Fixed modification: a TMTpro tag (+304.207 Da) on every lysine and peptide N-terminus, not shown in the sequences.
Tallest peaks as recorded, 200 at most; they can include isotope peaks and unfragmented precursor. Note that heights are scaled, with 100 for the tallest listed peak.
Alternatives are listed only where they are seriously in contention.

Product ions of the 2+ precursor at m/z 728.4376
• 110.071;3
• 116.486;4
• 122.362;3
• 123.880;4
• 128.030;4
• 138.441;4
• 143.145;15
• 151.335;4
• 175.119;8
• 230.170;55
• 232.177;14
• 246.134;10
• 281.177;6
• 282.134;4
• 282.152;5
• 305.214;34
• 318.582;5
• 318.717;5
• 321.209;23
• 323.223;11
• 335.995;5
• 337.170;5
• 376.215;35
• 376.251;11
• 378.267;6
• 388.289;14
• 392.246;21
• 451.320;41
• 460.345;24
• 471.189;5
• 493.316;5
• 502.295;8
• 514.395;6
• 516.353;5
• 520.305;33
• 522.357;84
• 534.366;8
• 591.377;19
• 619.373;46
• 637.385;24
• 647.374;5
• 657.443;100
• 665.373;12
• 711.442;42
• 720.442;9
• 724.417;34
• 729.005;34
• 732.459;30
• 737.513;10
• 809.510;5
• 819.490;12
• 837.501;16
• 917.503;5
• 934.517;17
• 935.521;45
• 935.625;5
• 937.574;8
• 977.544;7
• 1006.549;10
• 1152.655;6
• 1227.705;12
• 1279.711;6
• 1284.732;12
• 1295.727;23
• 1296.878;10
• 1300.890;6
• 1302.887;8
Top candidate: SQVISN(+0.98)AK (99%)
Elemental formula: C51[13C]14H112N12[15N]4O20; Protein match: Heat shock 70 kDa protein 4 (Hspa4, Q61316); Taxon: Mus musculus; Observed mass: 1454.861 Da
Fragment annotation: {"451.320": "y1", "522.357": "y2", "637.385": "y3", "724.417": "y4", "837.501": "y5", "392.246": "b1", "520.305": "b2", "619.373": "b3", "732.459": "b4", "819.490": "b5", "934.517": "b6", "502.295": "b2-H2O", "591.377": "a3", "305.214": "whole tag"}

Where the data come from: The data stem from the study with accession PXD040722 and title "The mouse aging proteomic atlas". The analysed material came from Mus musculus. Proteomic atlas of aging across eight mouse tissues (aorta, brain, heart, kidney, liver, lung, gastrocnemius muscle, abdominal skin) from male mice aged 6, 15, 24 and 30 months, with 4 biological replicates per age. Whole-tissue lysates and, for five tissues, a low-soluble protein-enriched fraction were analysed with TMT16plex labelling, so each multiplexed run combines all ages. The sample: strain: C57BL/6J; genotype: wild type; mixed in run: ages 6, 15, 24 and 30 months. Cleaved with trypsin. Data acquired on Orbitrap Fusion Lumos.